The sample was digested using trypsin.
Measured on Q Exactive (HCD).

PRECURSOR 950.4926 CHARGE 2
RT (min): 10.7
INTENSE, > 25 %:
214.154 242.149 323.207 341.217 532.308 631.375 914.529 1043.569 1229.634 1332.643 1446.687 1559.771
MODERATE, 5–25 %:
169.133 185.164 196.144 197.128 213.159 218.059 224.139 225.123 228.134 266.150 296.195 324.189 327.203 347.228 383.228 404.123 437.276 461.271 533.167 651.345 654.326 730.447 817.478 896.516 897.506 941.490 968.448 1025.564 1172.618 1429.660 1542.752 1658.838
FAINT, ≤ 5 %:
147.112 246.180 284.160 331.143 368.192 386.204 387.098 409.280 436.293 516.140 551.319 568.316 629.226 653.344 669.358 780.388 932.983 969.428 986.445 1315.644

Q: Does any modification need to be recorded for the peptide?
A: No, none.

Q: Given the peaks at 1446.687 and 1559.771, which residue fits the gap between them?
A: The peaks are 113.084 apart, matching leucine or isoleucine (L/I) with residue mass 113.084.

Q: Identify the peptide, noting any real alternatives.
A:
1. QIVLNCGEEPSVVANTVK (99%)

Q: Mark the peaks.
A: 147.11 (y(1)), 185.16 (int IV-CO), 213.16 (int IV), 214.15 (a(2)), 218.06 (int NC), 224.14 (b(2)-H2O), 225.12 (b(2)-NH3), 228.13 (int LN), 242.15 (b(2)), 246.18 (y(2)), 266.15 (int PSV-H2O), 284.16 (int PSV), 323.21 (b(3)-H2O), 324.19 (b(3)-NH3), 327.20 (int VLN), 331.14 (int LNC), 341.22 (b(3)), 347.23 (y(3)), 383.23 (int PSVV), 386.20 (int VANT), 404.12 (int NCGE), 436.29 (b(4)-H2O), 437.28 (b(4)-NH3), 461.27 (y(4)), 532.31 (y(5)), 551.32 (b(5)-NH3), 631.38 (y(6)), 653.34 (b(6)-H2O), 654.33 (b(6)-NH3), 730.45 (y(7)), 780.39 (y(15)++), 817.48 (y(8)), 896.52 (y(9)-H2O), 897.51 (y(9)-NH3), 914.53 (y(9)), 941.49 (p-H2O++), 968.45 (b(9)-H2O), 969.43 (b(9)-NH3), 1025.56 (y(10)-H2O), 1043.57 (y(10)), 1172.62 (y(11)), 1229.63 (y(12)), 1332.64 (y(13)), 1429.66 (y(14)-NH3), 1446.69 (y(14)), 1542.75 (y(15)-NH3), 1559.77 (y(15)), 1658.84 (y(16))

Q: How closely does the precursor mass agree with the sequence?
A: The computed m/z is 950.4959; the error is therefore -3.4 ppm.

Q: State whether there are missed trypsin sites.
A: Missed cleavages: none.